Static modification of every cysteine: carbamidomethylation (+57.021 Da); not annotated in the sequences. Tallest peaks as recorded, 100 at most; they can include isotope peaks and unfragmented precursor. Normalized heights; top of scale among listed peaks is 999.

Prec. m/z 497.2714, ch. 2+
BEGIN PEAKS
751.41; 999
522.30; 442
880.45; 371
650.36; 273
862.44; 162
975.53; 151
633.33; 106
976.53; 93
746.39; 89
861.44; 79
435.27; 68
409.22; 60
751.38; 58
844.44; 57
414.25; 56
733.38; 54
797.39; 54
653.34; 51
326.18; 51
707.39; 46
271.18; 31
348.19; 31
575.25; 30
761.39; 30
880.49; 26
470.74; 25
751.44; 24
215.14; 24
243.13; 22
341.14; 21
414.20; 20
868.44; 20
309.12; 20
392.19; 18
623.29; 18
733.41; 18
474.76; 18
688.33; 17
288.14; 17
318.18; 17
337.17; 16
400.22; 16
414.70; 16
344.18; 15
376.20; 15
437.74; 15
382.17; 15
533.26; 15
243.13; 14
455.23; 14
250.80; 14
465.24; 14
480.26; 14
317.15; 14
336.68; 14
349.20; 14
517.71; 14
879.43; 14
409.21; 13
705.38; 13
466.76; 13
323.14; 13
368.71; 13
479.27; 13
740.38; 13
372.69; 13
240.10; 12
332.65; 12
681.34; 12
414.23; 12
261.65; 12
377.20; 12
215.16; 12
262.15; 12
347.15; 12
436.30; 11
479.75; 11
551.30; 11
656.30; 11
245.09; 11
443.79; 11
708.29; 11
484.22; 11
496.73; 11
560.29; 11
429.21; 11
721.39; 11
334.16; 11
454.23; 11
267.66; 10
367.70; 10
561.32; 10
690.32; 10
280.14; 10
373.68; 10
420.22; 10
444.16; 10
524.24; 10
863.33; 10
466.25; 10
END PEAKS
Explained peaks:
435.27 → y3 +FLR
522.30 → y4 +S
261.65 → y4++
650.36 → y5 +Q
751.41 → y6 +T
880.45 → y7 +E
243.13 → b2 +LE
271.18 → y2-NH3
633.33 → y5-NH3
862.44 → y7-H2O
454.23 → b4-H2O
688.33 → b6-H2O
215.14 → a2
317.15 → internal TQS
348.19 → internal SFL
349.20 → internal SFL M+1
Best match: LETQSFLR (prob. 0.99)
PTMs: none | Theoretical neutral mass: 992.5291 Da | Precursor error: -0.9 ppm | Explained intensity: 57% | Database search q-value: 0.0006 | Organism: Caulobacter vibrioides | Neutral mass: 992.528 Da | Order not fixed by the main ion series: F6-R8
Probable second peptide in the scan: FVANFAPAR (2+), giving b3 318.18, y4 414.25, y5 561.32, y7 746.39

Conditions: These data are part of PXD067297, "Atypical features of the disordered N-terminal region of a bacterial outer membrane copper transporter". Organism of origin: Caulobacter vibrioides NA1000. Sample conditions: strain: NA1000; medium: PYE. Enzyme: trypsin. Acquired on timsTOF Pro.